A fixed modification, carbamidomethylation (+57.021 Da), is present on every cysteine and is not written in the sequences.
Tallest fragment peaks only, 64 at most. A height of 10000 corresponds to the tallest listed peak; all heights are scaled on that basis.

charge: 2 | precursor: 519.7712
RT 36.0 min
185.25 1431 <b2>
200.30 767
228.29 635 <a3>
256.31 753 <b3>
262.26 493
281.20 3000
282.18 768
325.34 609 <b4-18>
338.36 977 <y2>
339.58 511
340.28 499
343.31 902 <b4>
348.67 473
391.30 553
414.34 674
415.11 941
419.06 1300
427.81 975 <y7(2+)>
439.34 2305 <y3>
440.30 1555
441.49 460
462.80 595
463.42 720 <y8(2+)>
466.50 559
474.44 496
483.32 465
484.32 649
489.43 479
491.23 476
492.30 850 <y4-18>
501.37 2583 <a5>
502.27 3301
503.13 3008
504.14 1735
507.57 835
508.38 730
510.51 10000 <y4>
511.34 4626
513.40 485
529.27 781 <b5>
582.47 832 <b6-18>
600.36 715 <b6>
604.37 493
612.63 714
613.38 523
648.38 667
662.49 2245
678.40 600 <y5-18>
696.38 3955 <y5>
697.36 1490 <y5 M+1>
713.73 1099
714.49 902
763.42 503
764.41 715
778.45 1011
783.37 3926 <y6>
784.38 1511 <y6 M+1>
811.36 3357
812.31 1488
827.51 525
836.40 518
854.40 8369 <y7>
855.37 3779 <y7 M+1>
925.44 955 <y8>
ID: LAASWATYR
Estimated confidence: 0.99
Formula: C48H71N13O13 | Calculated mass: 1037.5294 Da | Precursor error: -1.5 ppm | From protein: VHS domain-containing protein (CHLRE_06g292000v5, A0A2K3DQG7) | Observed mass: 1037.528 Da | Order taken from the database: Y8-R9

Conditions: organism=Chlamydomonas reinhardtii. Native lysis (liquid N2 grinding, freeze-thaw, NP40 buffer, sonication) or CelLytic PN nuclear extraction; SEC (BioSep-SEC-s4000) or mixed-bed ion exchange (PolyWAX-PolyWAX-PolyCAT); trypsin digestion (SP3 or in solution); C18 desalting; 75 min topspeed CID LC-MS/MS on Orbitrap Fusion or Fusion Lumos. Experimental condition: run type: fraction series; material: whole cells; fraction: 50. The protease here was trypsin. Fragmentation = CID. Low-resolution MS/MS; allow 0.5 m/z on fragment masses.